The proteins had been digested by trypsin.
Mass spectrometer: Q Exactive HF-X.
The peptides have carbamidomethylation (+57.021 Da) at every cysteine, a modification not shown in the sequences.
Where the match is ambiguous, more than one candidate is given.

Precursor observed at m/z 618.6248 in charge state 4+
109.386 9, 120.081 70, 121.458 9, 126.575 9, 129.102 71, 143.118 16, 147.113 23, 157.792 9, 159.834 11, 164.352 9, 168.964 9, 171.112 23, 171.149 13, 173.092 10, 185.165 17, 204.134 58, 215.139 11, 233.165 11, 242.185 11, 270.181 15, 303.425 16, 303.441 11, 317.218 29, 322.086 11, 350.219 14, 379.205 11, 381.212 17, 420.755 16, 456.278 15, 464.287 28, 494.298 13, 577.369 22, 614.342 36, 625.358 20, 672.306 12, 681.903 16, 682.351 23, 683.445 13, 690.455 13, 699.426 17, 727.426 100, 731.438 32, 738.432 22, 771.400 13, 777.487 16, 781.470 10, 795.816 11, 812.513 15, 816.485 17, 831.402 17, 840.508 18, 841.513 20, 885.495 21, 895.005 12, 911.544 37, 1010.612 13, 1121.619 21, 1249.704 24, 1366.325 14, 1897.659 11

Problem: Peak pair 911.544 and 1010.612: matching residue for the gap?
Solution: With a residue mass of 99.068, valine (V) matches the gap of 99.068.

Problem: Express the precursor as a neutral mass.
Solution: 2470.470 Da, calculated as (m/z − 1.00728) × 4.

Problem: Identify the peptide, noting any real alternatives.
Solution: VNRPFLIAVVLKDTQSIIFLGK (0.99)

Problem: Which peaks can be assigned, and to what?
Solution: 120.081 (immonium F), 129.102 (y1-H2O), 143.118 (AV-CO internal), 147.113 (y1), 171.112 (AV internal), 204.134 (y2), 242.185 (LK internal), 270.181 (AVV internal), 317.218 (y3), 420.755 (b7++), 456.278 (b8++), 464.287 (y4), 577.369 (y5), 614.342 (b5), 625.358 (y11++), 681.903 (y12++), 690.455 (y6), 699.426 (a6), 727.426 (b6), 731.438 (y13++), 777.487 (y7), 812.513 (a7), 816.485 (y15++), 840.508 (b7), 911.544 (b8), 1010.612 (b9), 1121.619 (y10), 1249.704 (y11)

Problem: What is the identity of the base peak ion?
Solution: It is b6 at m/z 727.426: the first 6 residues (VNRPFL), charge 1+.

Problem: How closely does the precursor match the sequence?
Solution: Expected m/z 618.6242; deviation +1.0 ppm.

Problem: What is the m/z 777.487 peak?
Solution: At m/z 777.487 the ion is y7, which denotes the last 7 residues (SIIFLGK), charge 1+.